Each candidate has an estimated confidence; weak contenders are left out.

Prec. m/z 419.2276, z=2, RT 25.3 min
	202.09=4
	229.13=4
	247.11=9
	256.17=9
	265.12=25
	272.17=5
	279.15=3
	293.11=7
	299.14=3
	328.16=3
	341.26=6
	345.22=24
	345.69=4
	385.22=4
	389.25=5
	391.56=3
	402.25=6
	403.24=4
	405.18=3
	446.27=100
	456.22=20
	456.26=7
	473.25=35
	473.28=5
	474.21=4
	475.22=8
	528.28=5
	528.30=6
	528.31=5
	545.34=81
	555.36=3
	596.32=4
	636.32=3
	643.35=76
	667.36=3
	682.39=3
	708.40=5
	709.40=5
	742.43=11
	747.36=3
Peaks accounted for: 345.22 is y3, 446.27 is y4, 545.34 is y5, 708.40 is y6, 293.11 is b2, 229.13 is y2-NH3, 528.31 is y5-NH3, 475.22 is b4-H2O, 265.12 is a2
Sequence: EYVTVAR, near certain
Calculated monoisotopic mass: 836.4392 Da; Share of listed intensity explained: 50%; Cleavages seen: 4 of 6; Observed mass: 836.441 Da

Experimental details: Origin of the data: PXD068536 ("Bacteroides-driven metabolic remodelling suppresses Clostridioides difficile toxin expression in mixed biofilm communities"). The sample comes from Phocaeicola dorei CL02T00C15. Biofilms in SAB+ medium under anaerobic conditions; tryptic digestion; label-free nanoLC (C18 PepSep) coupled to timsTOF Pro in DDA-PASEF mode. Proteolytic enzyme: trypsin. Note that the instrument was timsTOF Pro.